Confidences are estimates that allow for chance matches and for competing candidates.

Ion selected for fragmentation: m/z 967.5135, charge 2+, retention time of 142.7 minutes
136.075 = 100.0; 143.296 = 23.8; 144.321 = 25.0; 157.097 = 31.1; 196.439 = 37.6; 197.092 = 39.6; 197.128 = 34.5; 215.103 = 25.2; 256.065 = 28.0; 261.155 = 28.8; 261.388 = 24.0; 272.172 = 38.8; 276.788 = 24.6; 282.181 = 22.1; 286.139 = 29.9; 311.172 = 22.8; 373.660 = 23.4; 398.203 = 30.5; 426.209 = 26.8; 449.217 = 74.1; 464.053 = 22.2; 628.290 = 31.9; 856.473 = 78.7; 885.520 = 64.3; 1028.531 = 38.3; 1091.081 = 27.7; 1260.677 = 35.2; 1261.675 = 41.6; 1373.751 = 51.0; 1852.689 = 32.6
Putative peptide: SPVNYLNFNPLLLGMNK - very likely
Monoisotopic mass: 1933.0132 Da
Precursor mass error: -0.4 ppm
Backbone bonds with an ion: 6 of 16
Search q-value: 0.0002
Source protein: Lymphocyte antigen 75 (LY75, A0A671XYD7)
Taxon: Sparus aurata
Precursor neutral mass: 1933.012 Da
Peak annotations: 136.075 Y immonium, 157.097 a2, 261.155 y2, 311.172 int. PVN, 398.203 b4, 449.217 y4, 885.520 y8, 1260.677 y11, 1261.675 y11 13C, 1373.751 y12

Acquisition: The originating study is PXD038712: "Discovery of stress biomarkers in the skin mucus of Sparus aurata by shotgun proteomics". The sample is from Sparus aurata. Proteins were digested with trypsin. The mass spectrometer used for acquisition was Q Exactive.